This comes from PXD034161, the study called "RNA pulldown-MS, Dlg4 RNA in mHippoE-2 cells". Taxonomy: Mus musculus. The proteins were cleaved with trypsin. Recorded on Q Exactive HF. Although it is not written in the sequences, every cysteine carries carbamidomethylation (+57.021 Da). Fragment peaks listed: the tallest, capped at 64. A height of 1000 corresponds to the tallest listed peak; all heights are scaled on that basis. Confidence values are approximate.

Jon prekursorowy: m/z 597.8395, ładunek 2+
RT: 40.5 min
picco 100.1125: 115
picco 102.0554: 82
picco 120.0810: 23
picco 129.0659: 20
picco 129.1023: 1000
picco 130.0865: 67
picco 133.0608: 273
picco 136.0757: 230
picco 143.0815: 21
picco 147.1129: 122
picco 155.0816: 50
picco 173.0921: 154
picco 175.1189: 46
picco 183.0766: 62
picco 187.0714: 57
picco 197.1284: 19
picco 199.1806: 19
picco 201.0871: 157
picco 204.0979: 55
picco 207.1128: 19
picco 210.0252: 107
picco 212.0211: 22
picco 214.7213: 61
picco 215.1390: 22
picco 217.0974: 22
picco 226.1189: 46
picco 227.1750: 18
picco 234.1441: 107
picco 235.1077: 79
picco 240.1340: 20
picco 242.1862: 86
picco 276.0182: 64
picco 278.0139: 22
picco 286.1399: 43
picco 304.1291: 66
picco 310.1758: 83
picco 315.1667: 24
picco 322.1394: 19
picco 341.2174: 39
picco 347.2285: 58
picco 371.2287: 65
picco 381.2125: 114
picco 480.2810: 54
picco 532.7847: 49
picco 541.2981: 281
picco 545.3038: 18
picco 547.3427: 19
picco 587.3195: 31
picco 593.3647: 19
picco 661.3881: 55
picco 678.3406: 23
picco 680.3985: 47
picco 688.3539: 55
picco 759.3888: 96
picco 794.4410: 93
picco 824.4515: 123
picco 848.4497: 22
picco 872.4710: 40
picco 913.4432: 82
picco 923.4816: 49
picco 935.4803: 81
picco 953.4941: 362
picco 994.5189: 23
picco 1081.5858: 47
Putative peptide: IKEYNSLLSK (confidence 0.99)
Modifications: none
Elemental formula: C54H91N13O17
Precursor mass error: -1.0 ppm
Explained intensity: 53%
Bond coverage: 8 of 9
Observed mass: 1193.664 Da
Peaks accounted for:
  102.06 Imm-E
  129.10 y1-18
  130.09 y1-17
  136.08 Imm-Y
  147.11 y1
  234.14 y2
  242.19 b2
  315.17 int(NSL)
  347.23 y3
  371.23 b3
  532.78 y9-17^2+
  541.30 y9^2+
  547.34 y5
  661.39 y6
  824.45 y7
  848.45 b7
  935.48 y8-18
  953.49 y8
  1081.59 y9
Probable co-eluting peptide: GTYLATFHQR, 2+, precursor 597.31. Ions: y1 175.12, b3 322.14, y5 688.35, y6 759.39, y7 872.47